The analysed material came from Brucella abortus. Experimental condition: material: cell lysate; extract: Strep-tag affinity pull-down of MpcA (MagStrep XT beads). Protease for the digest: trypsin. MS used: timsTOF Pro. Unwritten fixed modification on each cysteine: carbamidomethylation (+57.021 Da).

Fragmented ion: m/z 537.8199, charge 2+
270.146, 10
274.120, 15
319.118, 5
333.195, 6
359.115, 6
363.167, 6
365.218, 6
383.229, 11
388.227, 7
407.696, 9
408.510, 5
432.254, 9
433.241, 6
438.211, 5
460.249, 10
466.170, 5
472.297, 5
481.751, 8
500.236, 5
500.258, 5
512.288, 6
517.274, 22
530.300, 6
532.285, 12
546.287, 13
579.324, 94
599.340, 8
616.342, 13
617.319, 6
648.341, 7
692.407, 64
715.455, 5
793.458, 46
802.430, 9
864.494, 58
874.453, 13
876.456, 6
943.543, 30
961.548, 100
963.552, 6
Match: IPATIFVTGR
Assignment confidence: firm, 99%
Modified residues: none
Monoisotopic mass: 1073.6233 Da
Precursor mass error: +1.8 ppm
Bonds covered: 6 of 9
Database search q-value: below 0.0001
Taxon: Brucella abortus
Neutral mass: 1073.625 Da
Ions assigned: PAT internal 270.146 | b4-H2O 365.218 | b4 383.229 | y7-H2O^2 388.227 | y4 432.254 | ATIF internal 433.241 | PATIF internal 530.300 | y5 579.324 | y6 692.407 | y7 793.458 | y8 864.494 | y9-H2O 943.543 | y9 961.548